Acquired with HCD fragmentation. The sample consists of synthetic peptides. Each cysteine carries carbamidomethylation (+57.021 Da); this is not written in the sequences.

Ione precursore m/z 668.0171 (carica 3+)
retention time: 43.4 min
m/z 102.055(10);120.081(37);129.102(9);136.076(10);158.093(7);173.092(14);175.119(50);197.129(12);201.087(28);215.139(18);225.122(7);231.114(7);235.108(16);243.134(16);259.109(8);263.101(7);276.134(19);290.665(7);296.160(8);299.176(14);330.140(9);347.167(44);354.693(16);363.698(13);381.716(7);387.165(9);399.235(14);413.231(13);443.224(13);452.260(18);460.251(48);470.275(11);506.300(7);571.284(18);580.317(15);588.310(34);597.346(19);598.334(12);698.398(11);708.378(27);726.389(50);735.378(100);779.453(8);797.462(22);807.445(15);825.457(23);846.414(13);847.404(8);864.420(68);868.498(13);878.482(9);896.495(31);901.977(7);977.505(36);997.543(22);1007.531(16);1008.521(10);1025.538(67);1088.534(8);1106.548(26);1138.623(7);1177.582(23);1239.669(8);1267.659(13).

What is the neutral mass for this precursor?
With 1.00728 as the proton mass, (m/z − 1.00728) × 3 = 2001.029 Da.

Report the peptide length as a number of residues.
Residue count: 17.

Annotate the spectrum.
- a1, 102.055
- imm(F), 120.081
- y1-NH3, 158.093
- a2, 173.092
- y1, 175.119
- b2, 201.087
- internal EL-CO, 215.139
- internal EL-H2O, 225.122
- internal EL, 243.134
- internal FQ, 276.134
- b5-H2O²⁺, 290.665
- b3-H2O, 296.160
- y3-NH3, 330.140
- y3, 347.167
- b6-H2O²⁺, 354.693
- b6²⁺, 363.698
- b7²⁺, 413.231
- y4-NH3, 443.224
- b4-H2O, 452.260
- y4, 460.251
- b4, 470.275
- y5-NH3, 571.284
- b5-H2O, 580.317
- y5, 588.310
- b5, 598.334
- a6, 698.398
- b6-H2O, 708.378
- b6, 726.389
- y6, 735.378
- a7, 797.462
- b7-H2O, 807.445
- b7, 825.457
- y7-H2O, 846.414
- y7, 864.420
- a8, 868.498
- b8-H2O, 878.482
- b8, 896.495
- y8, 977.505
- a9, 997.543
- b9-H2O, 1007.531
- b9, 1025.538
- y9-H2O, 1088.534
- y9, 1106.548
- b10, 1138.623
- y10, 1177.582
- a11, 1239.669
- b11, 1267.659

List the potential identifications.
#1 EALRQQVAELEFQLGDR, 99%

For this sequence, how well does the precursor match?
Using the theoretical m/z of 668.0166, one obtains an error of +0.8 ppm.